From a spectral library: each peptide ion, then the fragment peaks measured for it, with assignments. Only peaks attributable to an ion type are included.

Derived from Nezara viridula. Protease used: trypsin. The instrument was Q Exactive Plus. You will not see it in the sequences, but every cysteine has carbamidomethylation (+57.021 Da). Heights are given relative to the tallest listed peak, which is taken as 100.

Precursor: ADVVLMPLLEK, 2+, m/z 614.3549
(843.50 100) (y7)
(286.14 92) (b3)
(599.37 83) (y5)
(730.42 75) (y6)
(86.10 53) (imm L/I)
(942.57 41) (y8)
(385.21 27) (b4)
(171.15 24) (int(VV-CO))
(187.07 20) (b2)
(453.27 19) (int(PLLE))
(258.14 17) (a3)
(389.24 17) (y3)
(199.14 15) (int(VV))
(357.21 13) (a4)
(211.14 12) (int(PL))
(102.05 6) (imm E)
(455.27 6) (int(LMPL))
(185.16 6) (int(VL-CO))
(213.16 6) (int(VL))
(276.16 5) (y2)
(324.23 5) (int(PLL))
(147.11 5) (y1)
(183.15 4) (int(PL-CO))
(314.17 4) (int(DVV))
(498.29 4) (b5)
(104.05 4) (imm M)
(581.36 3) (y5-H2O)
(159.08 3) (a2)
Estimated confidence: 0.99

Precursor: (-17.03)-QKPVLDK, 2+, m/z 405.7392
(129.10 100) (y1-H2O)
(240.13 46) (b2)
(86.10 44) (imm L/I)
(571.34 38) (y5)
(84.08 27) (imm K-NH3)
(147.11 26) (y1)
(375.22 20) (y3)
(72.08 17) (imm V)
(70.07 17) (imm P)
(262.14 15) (y2)
(286.18 14) (y5 2+)
(222.12 13) (b2-H2O)
(425.24 13) (int(PVLD))
(130.09 12) (y1-NH3)
(310.21 7) (int(PVL))
(474.29 6) (y4)
(84.04 5) (a1)
(436.26 5) (b4)
(337.19 2) (b3)
Estimated confidence: 0.99

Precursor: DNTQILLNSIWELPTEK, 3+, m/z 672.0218
(902.46 100) (y7)
(474.25 80) (y4)
(587.34 48) (y5)
(159.09 35) (imm W)
(443.22 15) (y7-NH3 2+)
(716.38 15) (y6)
(781.41 14) (b7-NH3)
(572.26 14) (b5)
(230.08 13) (b2)
(685.35 11) (b6)
(228.13 9) (int(LN))
Estimated confidence: 0.99

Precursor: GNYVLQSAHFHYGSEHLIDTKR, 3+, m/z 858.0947
(1070.54 100) (y18 2+ M+1)
(335.13 85) (b3)
(1070.04 66) (y18 2+)
(949.97 48) (y16 2+ M+1)
(404.26 36) (y3)
(1014.00 35) (y17 2+ M+1)
(1120.08 35) (y19 2+ M+1)
(434.20 30) (b4)
(949.47 30) (y16 2+)
(1004.99 28) (y17-NH3 2+)
(1155.61 22) (y10)
(1119.57 19) (y19 2+)
(1013.50 18) (y17 2+)
(632.37 18) (y5)
(1318.68 16) (y11)
(801.40 15) (y20 3+ M+1)
(906.45 15) (y15 2+ M+1)
(745.46 14) (y6)
(519.29 13) (y4)
(307.14 13) (a3)
(1455.72 13) (y12)
(882.52 12) (y7)
(870.43 12) (y14 2+)
(905.95 11) (y15 2+)
(852.43 11) (precursor-NH3 3+)
(728.36 10) (y12 2+)
(660.34 10) (y11 2+ M+1)
(417.18 10) (b4-NH3)
(406.21 9) (a4)
(1201.09 9) (y20 2+)
(659.84 8) (y11 2+)
(1602.80 8) (y13)
(746.72 8) (y19 3+)
(1004.48 8) (y17-H2O 2+)
(801.07 7) (y20 3+)
(547.28 7) (b5)
(1061.53 6) (y18-NH3 2+)
(1084.99 6) (b19 2+)
Estimated confidence: 0.99

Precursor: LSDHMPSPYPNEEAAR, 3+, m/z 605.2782
(786.37 100) (y7)
(393.69 47) (y7 2+)
(689.32 27) (y6)
(584.25 24) (b5)
(768.33 22) (b7)
(750.33 19) (b7-H2O)
(769.35 16) (y7-NH3)
(1028.44 16) (b9)
(575.28 15) (y5)
(446.24 10) (y4)
(385.18 10) (y7-NH3 2+)
(136.08 9) (imm Y)
(433.20 8) (b8 2+)
(212.10 8) (int(PN))
(175.12 8) (y1)
(317.19 7) (y3)
(453.21 6) (b4)
(424.19 6) (b8-H2O 2+)
(949.43 6) (y8)
(672.29 5) (y6-NH3)
(1000.45 5) (a9)
(471.16 4) (int(SDHM))
(1046.49 3) (y9)
(341.14 2) (int(PNE))
(246.16 2) (y2)
Estimated confidence: 0.99

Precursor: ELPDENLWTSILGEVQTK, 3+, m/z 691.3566
(661.35 100) (y6)
(774.43 58) (y7)
(215.14 36) (a2)
(159.09 23) (imm W)
(456.17 10) (int(PDEN))
(974.55 10) (y9)
(569.26 9) (int(PDENL))
(811.39 8) (b7)
(475.29 8) (y4)
(604.33 8) (y5)
(1075.58 7) (y10)
(376.22 6) (y3)
(248.16 6) (y2)
(213.09 5) (int(PD))
(185.09 5) (int(PD-CO))
Estimated confidence: 0.99